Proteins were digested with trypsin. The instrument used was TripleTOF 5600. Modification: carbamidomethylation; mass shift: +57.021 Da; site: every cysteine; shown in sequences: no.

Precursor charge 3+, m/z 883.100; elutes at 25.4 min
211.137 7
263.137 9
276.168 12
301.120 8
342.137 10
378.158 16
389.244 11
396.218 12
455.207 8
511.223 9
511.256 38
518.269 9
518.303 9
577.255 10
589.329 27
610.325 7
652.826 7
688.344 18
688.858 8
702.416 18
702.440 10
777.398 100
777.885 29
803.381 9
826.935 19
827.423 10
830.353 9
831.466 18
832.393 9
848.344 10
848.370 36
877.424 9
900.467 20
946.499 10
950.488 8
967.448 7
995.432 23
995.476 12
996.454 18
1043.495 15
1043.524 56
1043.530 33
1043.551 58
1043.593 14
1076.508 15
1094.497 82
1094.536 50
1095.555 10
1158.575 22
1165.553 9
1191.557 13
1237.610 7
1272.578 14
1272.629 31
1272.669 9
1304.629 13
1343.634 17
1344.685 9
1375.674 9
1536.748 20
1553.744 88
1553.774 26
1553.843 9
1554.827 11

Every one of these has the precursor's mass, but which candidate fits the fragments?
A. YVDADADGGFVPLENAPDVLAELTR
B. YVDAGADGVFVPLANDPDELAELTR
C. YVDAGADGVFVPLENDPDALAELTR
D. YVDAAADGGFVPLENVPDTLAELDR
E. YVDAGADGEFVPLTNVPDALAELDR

B, YVDAGADGVFVPLANDPDELAELTR.

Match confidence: firm, 99%
Fragment assignments: {"y2 +TR": 276.168, "y3 +L": 389.244, "y4 +E": 518.303, "y5 +A": 589.329, "y6 +L": 702.416, "y7 +E": 831.466, "y8 +D": 946.499, "y9 +P": 1043.530, "y10 +D": 1158.575, "y11 +N": 1272.629, "y12 +A": 1343.634, "y14 +PL": 1553.774, "y14++": 777.398, "y15++ +V": 826.935, "y16++ +F": 900.467, "b2 +YV": 263.137, "b3 +D": 378.158, "b6 +AGA": 577.255, "b9 +DGV": 848.370, "b10 +F": 995.432, "b11 +V": 1094.497, "b12 +P": 1191.557, "b13 +L": 1304.629, "b14 +A": 1375.674, "y14-NH3": 1536.748, "b9-H2O": 830.353, "b11-H2O": 1076.508, "a10": 967.448, "parent-NH3+++": 877.424, "int PLAN": 396.218, "int PDEL": 455.207, "int PLAND": 511.256, "y15++ M+1": 827.423}